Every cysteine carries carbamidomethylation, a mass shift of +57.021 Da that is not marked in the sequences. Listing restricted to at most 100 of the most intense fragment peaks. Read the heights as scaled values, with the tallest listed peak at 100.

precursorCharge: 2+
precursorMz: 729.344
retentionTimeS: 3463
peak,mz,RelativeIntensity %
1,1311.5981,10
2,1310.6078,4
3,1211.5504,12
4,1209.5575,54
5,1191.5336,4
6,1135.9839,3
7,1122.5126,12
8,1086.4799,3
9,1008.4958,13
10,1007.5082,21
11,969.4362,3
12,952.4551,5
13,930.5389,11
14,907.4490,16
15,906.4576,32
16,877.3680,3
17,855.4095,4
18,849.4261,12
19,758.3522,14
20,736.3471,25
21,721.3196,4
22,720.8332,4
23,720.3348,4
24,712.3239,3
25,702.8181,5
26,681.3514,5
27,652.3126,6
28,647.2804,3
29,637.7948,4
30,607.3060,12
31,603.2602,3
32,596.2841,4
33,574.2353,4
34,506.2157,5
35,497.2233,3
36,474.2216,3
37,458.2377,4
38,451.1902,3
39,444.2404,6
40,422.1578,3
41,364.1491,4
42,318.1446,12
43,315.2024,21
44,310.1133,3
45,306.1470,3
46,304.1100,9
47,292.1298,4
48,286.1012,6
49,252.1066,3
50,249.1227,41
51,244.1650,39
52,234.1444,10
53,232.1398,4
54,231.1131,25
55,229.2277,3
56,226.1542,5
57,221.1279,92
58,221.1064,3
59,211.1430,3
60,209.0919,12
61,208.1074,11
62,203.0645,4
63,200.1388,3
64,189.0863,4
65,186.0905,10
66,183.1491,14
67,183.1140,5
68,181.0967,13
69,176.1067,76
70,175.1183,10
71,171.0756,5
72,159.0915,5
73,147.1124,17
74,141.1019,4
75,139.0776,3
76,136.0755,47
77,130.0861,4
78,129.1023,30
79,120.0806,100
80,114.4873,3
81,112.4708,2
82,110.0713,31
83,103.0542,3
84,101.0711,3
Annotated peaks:
- 147.1124: y(1) +K
- 244.1650: y(2) +P
- 315.2024: y(3) +A
- 444.2404: y(4) +E
- 607.3060: y(5) +Y
- 736.3471: y(6) +E
- 849.4261: y(7) +L
- 906.4576: y(8) +G
- 1007.5082: y(9) +T
- 1122.5126: y(10) +D
- 1209.5575: y(11) +S
- 1310.6078: y(12) +T
- 249.1227: b(2) +FT
- 451.1902: b(4) +SD
- 129.1023: y(1)-H2O
- 130.0861: y(1)-NH3
- 226.1542: y(2)-H2O
- 1191.5336: y(11)-H2O
- 596.2841: y(11)-H2O²⁺
- 231.1131: b(2)-H2O
- 318.1446: b(3)-H2O
- 221.1279: a(2)
- 720.3348: precursor-H2O²⁺
- 720.8332: precursor-NH3²⁺
- 171.0756: internal TS-H2O
- 189.0863: internal TS
- 203.0645: internal SD
- 364.1491: internal YEA
- 422.1578: internal EYE
- 120.0806: imm. F
- 136.0755: imm. Y
Suggested sequence: FTSDTGLEYEAPK
Match probability: 0.99
Close rivals: none
PTMs: none | Formula: C65H96N14O24 | Theoretical neutral mass: 1456.6722 Da | Matched intensity: 61% | Residues whose order the peaks leave open: none

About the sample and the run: The sample was obtained from Homo sapiens. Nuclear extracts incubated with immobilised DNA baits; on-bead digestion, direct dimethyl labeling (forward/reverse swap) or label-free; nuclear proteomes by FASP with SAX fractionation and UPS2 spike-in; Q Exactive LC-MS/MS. Fragmentation was carried out by HCD.